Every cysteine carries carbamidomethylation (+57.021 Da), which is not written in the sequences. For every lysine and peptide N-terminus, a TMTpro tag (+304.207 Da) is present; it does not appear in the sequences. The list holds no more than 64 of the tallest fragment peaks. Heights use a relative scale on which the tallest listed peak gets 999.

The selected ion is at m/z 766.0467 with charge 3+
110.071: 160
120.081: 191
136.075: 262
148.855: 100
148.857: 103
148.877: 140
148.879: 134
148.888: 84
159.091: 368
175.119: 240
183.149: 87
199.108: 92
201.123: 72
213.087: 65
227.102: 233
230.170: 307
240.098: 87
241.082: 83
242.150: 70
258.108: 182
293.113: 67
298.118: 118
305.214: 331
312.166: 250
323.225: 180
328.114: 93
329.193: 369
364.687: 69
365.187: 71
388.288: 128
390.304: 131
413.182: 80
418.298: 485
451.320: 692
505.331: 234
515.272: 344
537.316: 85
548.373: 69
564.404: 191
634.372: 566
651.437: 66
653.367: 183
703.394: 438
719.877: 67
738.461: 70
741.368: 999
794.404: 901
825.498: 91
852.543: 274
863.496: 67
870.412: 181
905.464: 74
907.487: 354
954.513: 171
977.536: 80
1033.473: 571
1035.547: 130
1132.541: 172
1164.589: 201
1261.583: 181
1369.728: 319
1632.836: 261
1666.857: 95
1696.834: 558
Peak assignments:
  741.368 y_6
  794.404 b_4
  1033.473 y_8
  634.372 b_3
  418.298 b_1
  329.193 y_3
  159.091 Imm-W
  907.487 b_5
  515.272 y_4
  305.214 intact tag
  136.075 Imm-Y
  312.166 y_3-NH3
  175.119 y_1
  505.331 b_2
  227.102 EP internal
  1164.589 b_7
  258.108 QE internal
  870.412 y_7
  1261.583 y_10
  1132.541 y_9
  390.304 a_1
  1035.547 b_6
  199.108 EP-CO internal
  240.098 QE-H2O internal
  413.182 PEW internal
  242.150 LQ internal
  293.113 YE internal
Sequences that fit:
1) LSECLQEVYEPEWPGR	99%
Calculated monoisotopic mass: 2295.1166 Da
Precursor error: +0.7 ppm
Backbone bonds with an ion: 13 of 15
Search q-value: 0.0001
Protein: Myc box-dependent-interacting protein 1 (Bin1, O08539)
Species: Mus musculus
Measured neutral mass: 2295.118 Da
Order taken from the database: P11-E12, P14-G15
Looks chimeric with: KDPTGM[Oxidation]DPDDIWQLSSSLK (4+, m/z 766.16): y_1 451.320, y_2 564.404, y_3 651.437, y_5 825.498, b_2 852.543, b_7 1369.728, b_10 1696.834

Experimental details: The sample was taken from Mus musculus. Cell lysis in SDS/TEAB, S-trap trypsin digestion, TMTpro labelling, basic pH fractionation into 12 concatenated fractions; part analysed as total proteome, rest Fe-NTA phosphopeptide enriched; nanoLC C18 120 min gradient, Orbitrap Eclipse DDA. Sample details: material: chondrocytes; extract: total protein (unenriched); fraction: 07. Cleavage enzyme: trypsin.